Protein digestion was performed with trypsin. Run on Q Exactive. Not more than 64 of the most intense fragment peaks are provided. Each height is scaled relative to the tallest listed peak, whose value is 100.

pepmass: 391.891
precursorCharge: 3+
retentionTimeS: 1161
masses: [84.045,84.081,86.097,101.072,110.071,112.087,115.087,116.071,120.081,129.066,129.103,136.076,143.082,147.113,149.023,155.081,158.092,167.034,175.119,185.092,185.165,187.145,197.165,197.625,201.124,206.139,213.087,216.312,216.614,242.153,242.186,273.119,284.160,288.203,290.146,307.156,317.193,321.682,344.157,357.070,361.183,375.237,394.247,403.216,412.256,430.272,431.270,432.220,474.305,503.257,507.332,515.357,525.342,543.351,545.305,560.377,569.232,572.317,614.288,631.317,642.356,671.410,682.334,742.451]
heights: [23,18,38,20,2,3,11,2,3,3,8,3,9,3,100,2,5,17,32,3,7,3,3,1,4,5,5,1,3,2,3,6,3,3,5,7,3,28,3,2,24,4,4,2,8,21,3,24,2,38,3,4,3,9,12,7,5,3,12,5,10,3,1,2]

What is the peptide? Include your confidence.
KLSTLQAAADR
Estimated probability: 99%

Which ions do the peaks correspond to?
175.119  y1
290.146  y2
361.183  y3
432.220  y4
216.614  y4++
503.257  y5
631.317  y6
242.186  b2
543.351  b5
671.410  b6
742.451  b7
158.092  y1-NH3
273.119  y2-NH3
344.157  y3-NH3
614.288  y6-NH3
307.156  y6-H2O++
412.256  b4-H2O
525.342  b5-H2O
515.357  a5
115.087  AA-CO internal
143.082  AA internal
201.124  LS internal
242.153  LQ internal
84.045  imm Q-NH3
84.081  imm K-NH3
86.097  imm L/I
101.072  imm Q
112.087  imm R-NH3